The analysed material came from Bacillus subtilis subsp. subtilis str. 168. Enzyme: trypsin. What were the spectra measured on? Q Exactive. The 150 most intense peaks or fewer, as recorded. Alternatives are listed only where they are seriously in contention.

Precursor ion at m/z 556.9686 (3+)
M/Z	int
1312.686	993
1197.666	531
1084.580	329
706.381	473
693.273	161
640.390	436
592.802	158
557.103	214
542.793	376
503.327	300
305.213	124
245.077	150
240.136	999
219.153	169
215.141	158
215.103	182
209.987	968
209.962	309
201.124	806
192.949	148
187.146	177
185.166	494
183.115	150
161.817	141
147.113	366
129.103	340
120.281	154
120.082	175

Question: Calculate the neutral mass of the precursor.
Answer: Applying (m/z − 1.00728) × 3 yields 1667.884 Da.

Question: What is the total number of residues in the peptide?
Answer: Peptide length = 15 residues.

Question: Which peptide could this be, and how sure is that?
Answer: GSIVDIDETVHSIRK
Est. probability: 0.99

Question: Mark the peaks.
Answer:
147.113 y1
503.327 y4
640.390 y5
1084.580 y9
542.793 y9++
1197.666 y10
1312.686 y11
706.381 y12++
129.103 y1-H2O
240.136 b3-H2O
183.115 int SI-H2O
201.124 int SI
215.103 int VD
245.077 int DE

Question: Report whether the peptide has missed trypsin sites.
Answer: Yes, 1: after R14.

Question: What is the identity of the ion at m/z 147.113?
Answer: For m/z 147.113, the assignment is y1: the last residue (K), charge 1+.

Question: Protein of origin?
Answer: Cell division protein FtsA (ftsA, P28264), residues 45 to 59.

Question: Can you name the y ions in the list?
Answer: y1, y4, y5, y9, y10, y11 and y12.